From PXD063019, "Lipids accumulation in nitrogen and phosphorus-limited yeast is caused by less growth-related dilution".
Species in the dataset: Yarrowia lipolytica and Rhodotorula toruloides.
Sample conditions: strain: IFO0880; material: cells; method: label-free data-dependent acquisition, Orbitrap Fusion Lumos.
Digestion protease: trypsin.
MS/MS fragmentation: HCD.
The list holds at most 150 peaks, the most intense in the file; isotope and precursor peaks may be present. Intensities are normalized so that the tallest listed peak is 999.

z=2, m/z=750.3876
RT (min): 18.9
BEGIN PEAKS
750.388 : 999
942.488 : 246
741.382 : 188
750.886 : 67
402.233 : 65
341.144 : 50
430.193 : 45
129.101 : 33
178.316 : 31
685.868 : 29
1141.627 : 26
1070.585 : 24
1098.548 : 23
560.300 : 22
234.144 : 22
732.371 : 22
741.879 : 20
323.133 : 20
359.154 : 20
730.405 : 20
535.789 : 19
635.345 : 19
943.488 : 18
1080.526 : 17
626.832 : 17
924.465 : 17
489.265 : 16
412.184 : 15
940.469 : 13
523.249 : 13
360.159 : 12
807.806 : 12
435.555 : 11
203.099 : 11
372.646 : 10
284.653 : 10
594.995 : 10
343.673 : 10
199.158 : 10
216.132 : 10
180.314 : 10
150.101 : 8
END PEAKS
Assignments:
y2	234.144
y4	402.233
y5	489.265
y6	560.300
y8	730.405
y10	942.488
y11	1070.585
y11^2+	535.789
y12	1141.627
y13^2+	635.345
y14^2+	685.868
b3	359.154
b4	430.193
b9	940.469
b11	1098.548
y1-H2O	129.101
y2-H2O	216.132
y10-H2O	924.465
y13-NH3^2+	626.832
b3-H2O	341.144
b4-H2O	412.184
b11-H2O	1080.526
a2	203.099
prec-H2O^2+	741.382
prec^2+	750.388
prec-H2O^2+ M+1	741.879
prec^2+ M+1	750.886
y10 M+1	943.488
Top hit: ETQAKPDAVASPASK - 0.99
PTMs: none; Formula: C63H106N18O24; Monoisotopic mass: 1498.7627 Da; Error: -1.4 ppm; Backbone bonds with an ion: 10 of 14; Species: Rhodotorula toruloides; Measured neutral mass: 1498.761 Da; Order not shown by the fragments: P6-D7, A8-V9, P12-A13, S14-K15